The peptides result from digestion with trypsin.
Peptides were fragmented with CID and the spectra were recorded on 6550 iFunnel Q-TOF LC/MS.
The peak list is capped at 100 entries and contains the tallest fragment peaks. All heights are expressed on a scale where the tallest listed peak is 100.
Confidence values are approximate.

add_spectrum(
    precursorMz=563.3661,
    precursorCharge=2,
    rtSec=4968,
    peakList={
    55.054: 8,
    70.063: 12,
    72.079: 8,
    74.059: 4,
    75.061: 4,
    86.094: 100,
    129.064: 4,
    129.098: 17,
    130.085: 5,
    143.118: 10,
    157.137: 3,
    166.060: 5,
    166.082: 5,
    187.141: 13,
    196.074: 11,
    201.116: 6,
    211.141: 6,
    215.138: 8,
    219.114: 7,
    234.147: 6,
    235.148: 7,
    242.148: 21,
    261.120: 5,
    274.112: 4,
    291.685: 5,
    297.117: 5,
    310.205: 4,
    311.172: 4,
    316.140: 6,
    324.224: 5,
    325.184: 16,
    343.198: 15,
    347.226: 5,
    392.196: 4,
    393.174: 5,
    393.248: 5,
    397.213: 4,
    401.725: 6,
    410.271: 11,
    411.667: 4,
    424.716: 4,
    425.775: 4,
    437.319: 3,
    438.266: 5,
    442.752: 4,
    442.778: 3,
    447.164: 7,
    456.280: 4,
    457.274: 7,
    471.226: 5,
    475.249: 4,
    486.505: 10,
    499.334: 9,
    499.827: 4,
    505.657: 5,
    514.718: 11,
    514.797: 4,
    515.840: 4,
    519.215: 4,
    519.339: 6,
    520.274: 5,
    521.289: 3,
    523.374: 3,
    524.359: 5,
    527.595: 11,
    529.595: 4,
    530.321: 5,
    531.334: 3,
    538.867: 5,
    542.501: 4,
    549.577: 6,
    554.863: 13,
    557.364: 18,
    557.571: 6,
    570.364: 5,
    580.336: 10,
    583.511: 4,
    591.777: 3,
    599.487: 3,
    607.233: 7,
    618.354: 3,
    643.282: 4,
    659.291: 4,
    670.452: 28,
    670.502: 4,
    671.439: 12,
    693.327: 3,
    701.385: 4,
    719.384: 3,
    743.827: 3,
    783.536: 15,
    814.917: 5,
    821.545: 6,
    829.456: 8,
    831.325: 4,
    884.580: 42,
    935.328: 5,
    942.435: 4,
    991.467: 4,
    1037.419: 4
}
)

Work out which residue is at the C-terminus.
Lysine, written K.

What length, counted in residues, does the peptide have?
Its length is 11 residues.

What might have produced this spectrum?
AGITILPLLSK, almost certain

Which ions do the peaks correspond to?
70.06 (Imm-P) | 74.06 (Imm-T) | 86.09 (Imm-L/I) | 129.06 (b2) | 130.09 (y1-NH3) | 211.14 (int(LP)) | 215.14 (int(IT)) | 234.15 (y2) | 242.15 (b3) | 325.18 (b4-H2O) | 343.20 (b4) | 347.23 (y3) | 438.27 (b5-H2O) | 456.28 (b5) | 499.33 (y9^2) | 519.34 (y10-NH3^2) | 554.86 (prec-NH3^2) | 557.36 (y5) | 670.45 (y6) | 783.54 (y7) | 884.58 (y8)

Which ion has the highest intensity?
The ion Imm-L/I gives the peak at m/z 86.094; it corresponds to the immonium ion of leucine or isoleucine.